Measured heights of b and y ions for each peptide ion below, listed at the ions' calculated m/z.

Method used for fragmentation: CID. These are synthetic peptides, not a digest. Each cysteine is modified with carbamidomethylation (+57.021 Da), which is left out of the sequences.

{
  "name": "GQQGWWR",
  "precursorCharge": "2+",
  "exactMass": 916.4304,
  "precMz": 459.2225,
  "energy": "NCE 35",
  "mz": [175.119, 186.087, 302.653, 314.146, 361.198, 366.682, 371.167, 430.712, 547.278, 557.247, 604.299, 732.358, 743.326],
  "intensity": [11, 36, 7, 22, 50, 21, 6, 10, 17, 21, 69, 100, 6],
  "assignment": ["y1", "b2", "y4 2+", "b3", "y2", "y5 2+", "b4", "y6 2+", "y3", "b5", "y4", "y5", "b6"]
}

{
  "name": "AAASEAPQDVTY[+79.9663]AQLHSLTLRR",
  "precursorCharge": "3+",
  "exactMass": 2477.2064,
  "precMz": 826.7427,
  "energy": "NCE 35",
  "mz": [301.151, 430.193, 501.230, 598.283, 719.372, 726.342, 769.896, 876.943, 940.437, 989.499, 1025.017, 1041.485, 1089.539, 1133.055, 1168.573],
  "intensity": [2, 5, 8, 3, 3, 3, 3, 8, 16, 100, 33, 1, 22, 13, 16],
  "assignment": ["b4", "b5", "b6", "b7", "y11 2+", "b8", "y12 2+", "y14 2+", "b10", "y16 2+", "y17 2+", "b11", "y18 2+", "y19 2+", "y20 2+"]
}

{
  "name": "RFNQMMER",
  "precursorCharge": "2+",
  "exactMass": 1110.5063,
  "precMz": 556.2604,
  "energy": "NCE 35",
  "mz": [175.119, 304.162, 418.220, 435.202, 546.278, 566.242, 677.319, 694.301, 808.359, 937.402, 955.412],
  "intensity": [30, 7, 17, 7, 43, 7, 33, 7, 60, 100, 43],
  "assignment": ["y1", "y2", "b3", "y3", "b4", "y4", "b5", "y5", "b6", "b7", "y7"]
}

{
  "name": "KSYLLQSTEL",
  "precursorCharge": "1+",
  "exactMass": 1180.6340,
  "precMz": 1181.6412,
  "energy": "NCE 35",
  "mz": [449.224, 492.282, 577.283, 605.366, 690.367, 733.424, 803.451, 820.456, 921.504, 966.514, 1050.547, 1053.546],
  "intensity": [1, 3, 6, 22, 5, 26, 6, 19, 34, 3, 100, 3],
  "assignment": ["y4", "b4", "y5", "b5", "y6", "b6", "y7", "b7", "b8", "y8", "b9", "y9"]
}

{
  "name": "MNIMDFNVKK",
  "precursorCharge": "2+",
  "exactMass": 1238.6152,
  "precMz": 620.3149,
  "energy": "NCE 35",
  "mz": [246.091, 275.208, 318.197, 359.175, 374.276, 375.711, 441.231, 488.319, 490.215, 497.773, 547.262, 554.795, 605.242, 635.388, 750.414, 752.311, 881.455, 994.539, 1093.517, 1108.582],
  "intensity": [51, 1, 1, 45, 4, 1, 1, 23, 10, 14, 7, 24, 20, 28, 69, 7, 100, 46, 19, 7],
  "assignment": ["b2", "y2", "y5 2+", "b3", "y3", "y6 2+", "y7 2+", "y4", "b4", "y8 2+", "b9 2+", "y9 2+", "b5", "y5", "y6", "b6", "y7", "y8", "b9", "y9"]
}

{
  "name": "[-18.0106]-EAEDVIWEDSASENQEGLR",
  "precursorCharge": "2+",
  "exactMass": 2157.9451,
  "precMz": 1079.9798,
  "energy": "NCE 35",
  "mz": [312.119, 345.224, 427.146, 474.267, 502.244, 526.214, 545.760, 602.326, 603.273, 639.298, 667.795, 716.369, 760.834, 817.376, 825.378, 845.411, 866.910, 924.424, 932.443, 954.420, 988.945, 1003.480, 1024.464, 1069.447, 1090.512, 1156.479, 1205.539, 1227.516, 1314.548, 1334.582, 1443.591, 1520.661, 1557.634, 1633.745, 1685.693, 1814.735, 1871.757, 1984.841],
  "intensity": [2, 9, 24, 12, 8, 58, 3, 11, 4, 74, 7, 58, 4, 11, 41, 28, 8, 5, 100, 29, 8, 25, 14, 7, 21, 16, 41, 13, 13, 42, 7, 67, 4, 14, 10, 12, 3, 13],
  "assignment": ["b3", "y3", "b4", "y4", "y9 2+", "b5", "y10 2+", "y5", "y11 2+", "b6", "y12 2+", "y6", "y13 2+", "y14 2+", "b7", "y7", "y15 2+", "y16 2+", "y8", "b8", "y17 2+", "y9", "y18 2+", "b9", "y10", "b10", "y11", "b11", "b12", "y12", "b13", "y13", "b14", "y14", "b15", "b16", "b17", "b18"]
}

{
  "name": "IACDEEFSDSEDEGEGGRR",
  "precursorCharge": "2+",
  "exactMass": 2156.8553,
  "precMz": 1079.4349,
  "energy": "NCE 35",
  "mz": [388.242, 445.263, 460.186, 546.239, 574.306, 589.229, 603.753, 631.327, 647.269, 718.271, 720.803, 760.370, 785.324, 849.846, 865.340, 875.397, 907.359, 952.372, 987.374, 992.379, 1004.439, 1022.893, 1067.399, 1091.471, 1154.431, 1206.498, 1283.473, 1293.530, 1398.500, 1440.599, 1527.543, 1713.607, 1983.751],
  "intensity": [2, 12, 3, 20, 1, 5, 11, 16, 4, 10, 17, 71, 14, 100, 14, 11, 6, 5, 13, 2, 11, 7, 17, 35, 2, 2, 3, 3, 23, 6, 4, 2, 2],
  "assignment": ["y3", "y4", "b4", "y10 2+", "y5", "b5", "y11 2+", "y6", "y12 2+", "b6", "y13 2+", "y7", "y14 2+", "y15 2+", "b7", "y8", "y16 2+", "b8", "y17 2+", "b18 2+", "y9", "y18 2+", "b9", "y10", "b10", "y11", "b11", "y12", "b12", "y13", "b13", "b15", "b18"]
}

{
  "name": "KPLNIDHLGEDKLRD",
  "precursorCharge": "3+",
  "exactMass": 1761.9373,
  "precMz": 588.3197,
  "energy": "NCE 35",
  "mz": [226.155, 290.146, 323.680, 388.201, 403.230, 409.730, 416.712, 453.282, 466.272, 473.254, 494.782, 531.325, 541.783, 559.304, 566.366, 599.297, 616.817, 646.352, 655.839, 680.865, 681.393, 712.860, 737.407, 769.402, 775.394, 815.457, 818.452, 832.416, 931.536, 945.500, 1082.559],
  "intensity": [2, 1, 2, 1, 3, 11, 6, 2, 6, 14, 5, 15, 33, 8, 3, 3, 5, 8, 3, 1, 12, 19, 1, 20, 5, 5, 100, 31, 2, 5, 3],
  "assignment": ["b2", "y2", "y5 2+", "y6 2+", "y3", "b7 2+", "y7 2+", "b4", "b8 2+", "y8 2+", "b9 2+", "y4", "y9 2+", "b10 2+", "b5", "y10 2+", "b11 2+", "y5", "y11 2+", "b12 2+", "b6", "y12 2+", "b13 2+", "y13 2+", "y6", "b14 2+", "b7", "y7", "b8", "y8", "y9"]
}

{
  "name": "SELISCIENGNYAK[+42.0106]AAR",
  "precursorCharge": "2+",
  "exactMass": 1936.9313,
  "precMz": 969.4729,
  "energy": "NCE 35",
  "mz": [317.193, 330.166, 443.250, 487.299, 530.282, 558.336, 690.313, 704.836, 721.399, 748.352, 803.397, 804.894, 835.442, 846.898, 861.436, 882.417, 892.464, 932.439, 1006.506, 1046.482, 1103.504, 1135.549, 1217.547, 1248.633, 1380.610, 1408.664, 1451.647, 1495.696, 1608.780, 1621.753, 1692.790, 1763.827],
  "intensity": [24, 13, 12, 38, 9, 44, 13, 2, 31, 13, 21, 19, 22, 2, 25, 2, 74, 19, 68, 17, 11, 100, 10, 39, 22, 35, 13, 82, 2, 22, 10, 14],
  "assignment": ["y3", "b3", "b4", "y4", "b5", "y5", "b6", "y12 2+", "y6", "y13 2+", "b7", "y14 2+", "y7", "b15 2+", "y15 2+", "b16 2+", "y8", "b8", "y9", "b9", "b10", "y10", "b11", "y11", "b12", "y12", "b13", "y13", "y14", "b14", "b15", "b16"]
}

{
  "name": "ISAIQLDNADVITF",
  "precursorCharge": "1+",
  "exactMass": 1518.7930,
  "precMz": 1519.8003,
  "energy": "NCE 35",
  "mz": [513.303, 626.387, 741.414, 779.393, 855.457, 894.420, 926.494, 1007.504, 1041.521, 1135.563, 1140.589, 1248.647, 1253.674, 1319.684, 1354.721],
  "intensity": [6, 6, 9, 2, 4, 3, 15, 5, 20, 7, 83, 3, 100, 10, 28],
  "assignment": ["b5", "b6", "b7", "y7", "b8", "y8", "b9", "y9", "b10", "y10", "b11", "y11", "b12", "y12", "b13"]
}

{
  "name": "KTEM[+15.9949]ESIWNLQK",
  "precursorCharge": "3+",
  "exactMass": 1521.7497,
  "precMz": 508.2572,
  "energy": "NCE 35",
  "mz": [147.113, 275.171, 318.139, 344.692, 359.193, 361.655, 388.255, 401.235, 418.197, 444.751, 502.298, 568.258, 624.800, 635.271, 688.378, 722.303, 801.462, 835.387],
  "intensity": [2, 3, 2, 28, 2, 12, 5, 5, 19, 1, 31, 4, 8, 3, 100, 18, 5, 16],
  "assignment": ["y1", "y2", "b5 2+", "y5 2+", "b3", "b6 2+", "y3", "y6 2+", "b7 2+", "y7 2+", "y4", "b9 2+", "b10 2+", "b5", "y5", "b6", "y6", "b7"]
}